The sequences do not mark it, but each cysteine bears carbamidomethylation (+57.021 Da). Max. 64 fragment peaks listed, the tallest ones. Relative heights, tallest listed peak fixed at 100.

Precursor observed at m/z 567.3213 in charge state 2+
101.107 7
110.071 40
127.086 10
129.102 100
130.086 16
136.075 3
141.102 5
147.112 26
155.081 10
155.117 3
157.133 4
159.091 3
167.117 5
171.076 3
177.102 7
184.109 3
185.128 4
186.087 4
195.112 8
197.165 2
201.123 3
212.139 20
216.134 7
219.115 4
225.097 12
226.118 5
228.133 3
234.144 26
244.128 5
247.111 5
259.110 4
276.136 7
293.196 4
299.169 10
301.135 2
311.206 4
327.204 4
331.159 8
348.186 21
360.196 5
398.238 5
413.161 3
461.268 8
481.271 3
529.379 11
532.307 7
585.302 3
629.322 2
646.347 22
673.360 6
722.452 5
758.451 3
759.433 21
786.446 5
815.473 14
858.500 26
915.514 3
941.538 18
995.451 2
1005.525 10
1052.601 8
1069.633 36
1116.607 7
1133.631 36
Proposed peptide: KM(+15.99)VINALNSK - 0.99
Monoisotopic mass: 1132.6274 Da; Error: +0.5 ppm; Backbone bonds with an ion: 9 of 9; Source protein: Malate synthase (DASC09_033180, A0AAV5QMI8); Measured neutral mass: 1132.628 Da; Order not shown by the fragments: none
Explained peaks:
  101.107 a_1+
  129.102 y_1-H2O+
  130.086 y_1-NH3+
  147.112 y_1+
  212.139 b_2-CH4SO+
  216.134 y_2-H2O+
  234.144 y_2+
  259.110 b_2-NH3+
  276.136 b_2+
  299.169 internal INA
  311.206 b_3-CH4SO+
  331.159 y_3-NH3+
  348.186 y_3+
  360.196 internal M(+15.99)VI
  398.238 internal VINA
  461.268 y_4+
  532.307 y_5+
  585.302 b_5-NH3+
  629.322 y_6-NH3+
  646.347 y_6+
  673.360 b_6+
  722.452 b_7-CH4SO+
  758.451 a_7+
  759.433 y_7+
  786.446 b_7+
  858.500 y_8+
  941.538 y_9-CH4SO+
  1005.525 y_9+
  1133.631 precursor+

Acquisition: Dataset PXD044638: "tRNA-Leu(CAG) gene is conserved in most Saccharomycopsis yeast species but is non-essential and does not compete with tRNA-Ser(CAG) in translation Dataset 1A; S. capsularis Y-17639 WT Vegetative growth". This one is from Saccharomycopsis capsularis. Peptides were produced with trypsin as the protease. Instrument for these spectra: Q Exactive. The peak lists were processed by MaxQuant, which moves fragments of known charge to their 1+ m/z.